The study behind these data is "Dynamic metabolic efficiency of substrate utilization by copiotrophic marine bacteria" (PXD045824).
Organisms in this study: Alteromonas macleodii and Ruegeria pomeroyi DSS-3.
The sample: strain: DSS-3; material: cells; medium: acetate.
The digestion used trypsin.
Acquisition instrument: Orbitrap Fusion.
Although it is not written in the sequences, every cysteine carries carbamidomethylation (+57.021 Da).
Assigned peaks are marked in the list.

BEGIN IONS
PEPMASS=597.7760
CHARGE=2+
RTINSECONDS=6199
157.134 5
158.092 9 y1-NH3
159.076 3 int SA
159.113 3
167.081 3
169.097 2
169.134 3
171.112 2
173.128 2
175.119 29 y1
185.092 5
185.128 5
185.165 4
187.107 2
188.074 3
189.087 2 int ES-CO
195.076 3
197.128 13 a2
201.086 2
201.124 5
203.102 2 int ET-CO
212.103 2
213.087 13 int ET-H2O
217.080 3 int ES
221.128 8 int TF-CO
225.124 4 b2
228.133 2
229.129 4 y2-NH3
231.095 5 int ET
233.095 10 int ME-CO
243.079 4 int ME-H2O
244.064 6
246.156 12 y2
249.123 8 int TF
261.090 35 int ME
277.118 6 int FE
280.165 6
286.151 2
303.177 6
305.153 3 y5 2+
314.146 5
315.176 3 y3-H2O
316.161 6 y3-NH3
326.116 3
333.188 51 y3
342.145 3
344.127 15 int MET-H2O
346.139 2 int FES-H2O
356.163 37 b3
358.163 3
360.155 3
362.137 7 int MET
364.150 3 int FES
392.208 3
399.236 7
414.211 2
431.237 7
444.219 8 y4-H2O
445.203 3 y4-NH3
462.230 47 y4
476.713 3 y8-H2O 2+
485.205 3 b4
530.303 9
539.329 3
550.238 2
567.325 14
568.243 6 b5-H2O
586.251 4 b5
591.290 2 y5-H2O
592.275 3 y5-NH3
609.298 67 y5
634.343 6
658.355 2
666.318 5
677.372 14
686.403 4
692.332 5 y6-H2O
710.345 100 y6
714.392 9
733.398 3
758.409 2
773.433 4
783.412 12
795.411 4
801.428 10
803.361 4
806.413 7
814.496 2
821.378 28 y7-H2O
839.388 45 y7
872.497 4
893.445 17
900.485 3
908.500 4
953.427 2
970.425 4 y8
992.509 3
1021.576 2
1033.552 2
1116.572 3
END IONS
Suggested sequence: [-17.0265]-QLMETFESAR, 0.99
Modified residues: cyclisation to pyroglutamate on the N-terminus | Molecular formula: C51H79N13O18S | Theoretical neutral mass: 1193.5387 Da | Precursor mass error: -1.0 ppm | Bond coverage: 8 of 9 | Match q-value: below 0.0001 | Order not shown by the fragments: Q1-L2